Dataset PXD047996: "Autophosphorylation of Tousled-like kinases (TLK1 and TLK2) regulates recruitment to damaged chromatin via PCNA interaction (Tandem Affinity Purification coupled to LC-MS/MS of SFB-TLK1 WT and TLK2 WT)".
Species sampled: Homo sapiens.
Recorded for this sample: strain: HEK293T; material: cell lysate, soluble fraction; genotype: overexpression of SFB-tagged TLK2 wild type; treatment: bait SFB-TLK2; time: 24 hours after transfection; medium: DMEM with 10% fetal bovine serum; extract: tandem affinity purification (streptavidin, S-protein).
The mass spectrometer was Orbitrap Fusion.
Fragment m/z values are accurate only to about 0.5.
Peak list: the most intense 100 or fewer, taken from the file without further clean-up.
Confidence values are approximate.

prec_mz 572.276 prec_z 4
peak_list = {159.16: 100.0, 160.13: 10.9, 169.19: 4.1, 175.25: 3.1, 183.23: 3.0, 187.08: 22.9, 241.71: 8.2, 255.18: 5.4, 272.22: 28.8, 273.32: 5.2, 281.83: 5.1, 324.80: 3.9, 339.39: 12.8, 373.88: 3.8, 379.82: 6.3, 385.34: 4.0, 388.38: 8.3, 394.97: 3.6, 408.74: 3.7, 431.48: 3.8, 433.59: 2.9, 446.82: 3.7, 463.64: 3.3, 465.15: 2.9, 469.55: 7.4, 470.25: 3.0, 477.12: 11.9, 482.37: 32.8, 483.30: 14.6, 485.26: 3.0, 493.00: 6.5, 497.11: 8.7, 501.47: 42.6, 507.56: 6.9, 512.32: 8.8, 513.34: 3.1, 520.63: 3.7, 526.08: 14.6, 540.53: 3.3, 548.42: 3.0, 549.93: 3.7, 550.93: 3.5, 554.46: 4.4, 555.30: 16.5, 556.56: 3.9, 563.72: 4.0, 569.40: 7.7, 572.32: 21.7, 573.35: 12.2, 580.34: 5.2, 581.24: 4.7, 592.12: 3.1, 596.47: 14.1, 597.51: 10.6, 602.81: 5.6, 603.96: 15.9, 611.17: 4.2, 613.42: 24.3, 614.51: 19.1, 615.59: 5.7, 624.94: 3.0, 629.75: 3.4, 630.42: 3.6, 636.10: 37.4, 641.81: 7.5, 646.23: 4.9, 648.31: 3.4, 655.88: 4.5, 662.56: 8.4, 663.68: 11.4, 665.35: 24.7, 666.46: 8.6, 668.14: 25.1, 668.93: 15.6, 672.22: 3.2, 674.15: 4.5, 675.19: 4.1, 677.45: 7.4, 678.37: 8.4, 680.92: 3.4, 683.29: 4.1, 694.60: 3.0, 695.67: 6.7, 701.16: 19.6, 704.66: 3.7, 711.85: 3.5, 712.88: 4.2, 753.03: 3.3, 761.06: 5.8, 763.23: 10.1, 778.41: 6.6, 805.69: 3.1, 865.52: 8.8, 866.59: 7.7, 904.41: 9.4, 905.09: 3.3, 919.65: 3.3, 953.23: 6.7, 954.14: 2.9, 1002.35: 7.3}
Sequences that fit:
1. SVPPVARSS(ph)PQHSLS(ph)NPLPR	40%
2. SVPPVARSS(ph)PQHS(ph)LSNPLPR	30%
3. SVPPVARS(ph)SPQHSLS(ph)NPLPR	10%
4. SVPPVARS(ph)S(ph)PQHSLSNPLPR	10%
Source protein: Serine/threonine-protein kinase tousled-like 2 (TLK2, Q86UE8) | Residues: 103-122 | Precursor neutral mass: 2285.075 Da
Annotation (best match):
| m/z | ion |
|---|---|
| 159.16 | a2 |
| 175.25 | y1 |
| 187.08 | b2 |
| 241.71 | y4^2 |
| 272.22 | y2 |
| 385.34 | y3 |
| 482.37 | y4 |
| 596.47 | y5 |
| 613.42 | b12-H3PO4^2 |
| 636.10 | y16^3 |
| 662.56 | b12^2 |
| 663.68 | y11^2 |
| 665.35 | y6-H3PO4 |
| 666.46 | y6-H3PO4 isotope |
| 763.23 | y6 |
| 778.41 | y7-H3PO4 |
| 865.52 | y8-H3PO4 |